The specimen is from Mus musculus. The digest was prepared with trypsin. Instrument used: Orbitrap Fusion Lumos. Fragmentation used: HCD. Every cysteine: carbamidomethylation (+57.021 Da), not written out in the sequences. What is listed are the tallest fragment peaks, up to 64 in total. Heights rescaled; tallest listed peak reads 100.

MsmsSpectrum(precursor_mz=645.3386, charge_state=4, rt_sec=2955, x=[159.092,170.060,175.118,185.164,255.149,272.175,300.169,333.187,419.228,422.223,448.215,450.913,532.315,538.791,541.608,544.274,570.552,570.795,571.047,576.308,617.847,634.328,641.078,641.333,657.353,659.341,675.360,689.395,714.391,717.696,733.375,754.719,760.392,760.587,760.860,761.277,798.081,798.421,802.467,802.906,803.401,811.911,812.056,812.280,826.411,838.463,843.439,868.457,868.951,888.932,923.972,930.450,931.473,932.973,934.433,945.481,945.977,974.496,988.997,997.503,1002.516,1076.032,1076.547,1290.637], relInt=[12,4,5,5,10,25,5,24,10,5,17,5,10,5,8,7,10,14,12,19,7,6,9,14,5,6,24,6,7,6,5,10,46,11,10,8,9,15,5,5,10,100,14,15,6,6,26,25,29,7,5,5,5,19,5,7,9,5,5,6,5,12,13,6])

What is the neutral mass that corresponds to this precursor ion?
2577.325 Da, where the mass equals 4 times (m/z − 1.00728).

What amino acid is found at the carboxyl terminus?
Arginine, symbol R.

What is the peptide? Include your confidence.
- WLKGTQEITGDDRFELIKDGTR	99%

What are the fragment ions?
159.092 = imm. W | 175.118 = y1 | 272.175 = a2 | 300.169 = b2 | 333.187 = y3 | 422.223 = b7(2+) | 448.215 = y4 | 541.608 = y14(3+) | 576.308 = y5 | 617.847 = y10(2+) | 641.078 = prec-NH3(4+) | 641.333 = prec-NH3(4+) M+1 | 675.360 = y11(2+) | 689.395 = y6 | 714.391 = b6 | 717.696 = y19(3+) | 760.392 = y20(3+) | 798.081 = y21(3+) | 798.421 = y21(3+) M+1 | 802.467 = y7 | 802.906 = y14-H2O(2+) | 803.401 = y14-NH3(2+) | 811.911 = y14(2+) | 826.411 = b7-NH3 | 843.439 = b7 | 868.457 = y15(2+) | 868.951 = y15(2+) M+1 | 888.932 = b15(2+) | 923.972 = y16-H2O(2+) | 932.973 = y16(2+) | 945.481 = b16(2+) | 945.977 = b16(2+) M+1 | 1076.032 = y19(2+)

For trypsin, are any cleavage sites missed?
3, namely after K3, R13 and K18.

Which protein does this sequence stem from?
Titin (Ttn, A2ASS6), residues 13661 to 13682.

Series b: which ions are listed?
b2, b6, b7, b15 and b16.